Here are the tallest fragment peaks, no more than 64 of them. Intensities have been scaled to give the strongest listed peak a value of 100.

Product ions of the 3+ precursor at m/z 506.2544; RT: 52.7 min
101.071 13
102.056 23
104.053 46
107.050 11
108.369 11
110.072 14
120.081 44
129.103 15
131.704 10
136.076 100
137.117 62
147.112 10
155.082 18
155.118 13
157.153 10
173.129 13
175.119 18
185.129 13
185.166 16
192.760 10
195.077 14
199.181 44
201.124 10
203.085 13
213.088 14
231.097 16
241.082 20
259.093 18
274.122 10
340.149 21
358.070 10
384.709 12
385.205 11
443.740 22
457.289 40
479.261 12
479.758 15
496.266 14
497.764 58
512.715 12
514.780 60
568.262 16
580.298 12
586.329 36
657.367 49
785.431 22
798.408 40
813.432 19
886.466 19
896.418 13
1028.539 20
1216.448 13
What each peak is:
101.07 imm Q
102.06 a1
104.05 imm M
175.12 y1
231.10 a2
241.08 b2-H2O
259.09 b2
274.12 int MAA
340.15 b3-H2O
384.71 y7-NH3²⁺
443.74 y8²⁺
457.29 y4
479.26 y9²⁺
514.78 y10²⁺
580.30 y11²⁺
586.33 y5
657.37 y6
785.43 y7
886.47 y8
1028.54 y10
ID: EEVMAATQAEGPKR (secure)
PTMs: none; Elemental formula: C62H105N19O23S; Calculated monoisotopic mass: 1515.7351 Da; Error: +4.1 ppm; Source protein: Peptidylprolyl isomerase domain and WD repeat-containing protein 1 (PPWD1, Q96BP3); Position in protein: 476-489; Residues whose order the peaks leave open: G11-K13

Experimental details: Species of origin: Homo sapiens. Experimental condition: material: cultured cells; method: SILAC triplex (light, medium, heavy), Q Exactive HCD DDA; mixed cell types: embryonic stem cells, embryonic stem cell-derived MSC, bone marrow-derived MSC; extract: nuclear protein fraction; fraction: 2. Peptides were generated by digestion with trypsin. Fragmented using HCD.